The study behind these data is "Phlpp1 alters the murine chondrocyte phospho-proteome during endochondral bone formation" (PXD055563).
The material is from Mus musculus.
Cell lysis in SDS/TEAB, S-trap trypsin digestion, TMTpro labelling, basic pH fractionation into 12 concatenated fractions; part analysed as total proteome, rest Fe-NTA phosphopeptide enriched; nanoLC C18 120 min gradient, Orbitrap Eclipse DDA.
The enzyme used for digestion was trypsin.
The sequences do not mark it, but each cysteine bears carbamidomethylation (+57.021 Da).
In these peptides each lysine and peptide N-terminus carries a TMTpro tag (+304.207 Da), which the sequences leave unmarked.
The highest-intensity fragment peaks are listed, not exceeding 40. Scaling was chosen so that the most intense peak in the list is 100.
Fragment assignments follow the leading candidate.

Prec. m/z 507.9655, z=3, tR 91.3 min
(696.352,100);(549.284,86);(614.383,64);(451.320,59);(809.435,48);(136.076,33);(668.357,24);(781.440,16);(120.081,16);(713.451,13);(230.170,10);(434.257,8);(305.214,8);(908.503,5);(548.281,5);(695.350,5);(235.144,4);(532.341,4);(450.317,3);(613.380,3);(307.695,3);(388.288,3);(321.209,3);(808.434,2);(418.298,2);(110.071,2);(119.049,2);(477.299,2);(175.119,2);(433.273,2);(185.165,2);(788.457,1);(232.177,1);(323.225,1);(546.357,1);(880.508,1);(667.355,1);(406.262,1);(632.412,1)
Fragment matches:
m/z 120.08: F immonium
m/z 136.08: Y immonium
m/z 305.21: cleaved tag
m/z 307.70: y2 2+
m/z 406.26: a1
m/z 434.26: b1
m/z 451.32: y1
m/z 549.28: b2
m/z 614.38: y2
m/z 668.36: a3
m/z 696.35: b3
m/z 713.45: y3
m/z 781.44: a4
m/z 809.44: b4
m/z 880.51: a5
m/z 908.50: b5
What it could be:
1. EDFLVYK (almost certain)
Monoisotopic mass: 1520.8736 Da
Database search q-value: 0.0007
Organism: Mus musculus
Measured neutral mass: 1520.875 Da